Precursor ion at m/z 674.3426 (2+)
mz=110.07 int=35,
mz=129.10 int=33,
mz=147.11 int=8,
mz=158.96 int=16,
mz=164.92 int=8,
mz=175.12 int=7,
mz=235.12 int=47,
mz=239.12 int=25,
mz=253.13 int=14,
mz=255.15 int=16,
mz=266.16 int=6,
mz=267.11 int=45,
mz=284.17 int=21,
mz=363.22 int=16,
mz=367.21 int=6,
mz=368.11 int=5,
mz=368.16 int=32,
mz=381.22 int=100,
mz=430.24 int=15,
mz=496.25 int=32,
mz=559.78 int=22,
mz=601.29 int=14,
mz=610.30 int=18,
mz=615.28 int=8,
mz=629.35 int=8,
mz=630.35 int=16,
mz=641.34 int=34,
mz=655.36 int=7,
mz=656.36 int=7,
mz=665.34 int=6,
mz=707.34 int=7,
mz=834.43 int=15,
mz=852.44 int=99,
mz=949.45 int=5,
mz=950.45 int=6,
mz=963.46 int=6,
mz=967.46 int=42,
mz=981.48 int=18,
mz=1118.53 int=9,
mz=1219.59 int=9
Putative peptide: KTHEPNPYPHK - almost certain
Theoretical neutral mass: 1346.6731 Da | Intensity explained: 83% | Protein: Lysine--tRNA ligase, cytoplasmic (KRS1, P15180) | Location: 86-96 | Organism: Saccharomyces cerevisiae | Neutral mass: 1346.671 Da
Labelled peaks: y3+ 381.22 | y7+ 852.44 | int. PH 235.12 | int. HE 267.11 | b8+ 967.46 | imm. H 110.07 | y5+ 641.34 | y1-H2O+ 129.10 | int. THE 368.16 | b4+ 496.25 | int. TH 239.12 | y9++ 559.78 | y2+ 284.17 | y10++ 610.30 | y8+ 981.48 | y3-H2O+ 363.22 | b10++ 601.29 | y9+ 1118.53 | y10+ 1219.59 | y1+ 147.11 | b6+ 707.34 | y8-H2O+ 963.46 | b8-NH3+ 950.45 | b3+ 367.21 | p-H2O++ 665.34 | y2-H2O+ 266.16 | b8-H2O+ 949.45

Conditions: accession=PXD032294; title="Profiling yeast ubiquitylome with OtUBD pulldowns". The sample under study is from Saccharomyces cerevisiae. Conditions of this sample: material: whole cell lysate, affinity pulldown eluate; medium: YPD; time: mid-exponential phase. Cleavage enzyme: trypsin. Tandem mass spectra were obtained on Q Exactive.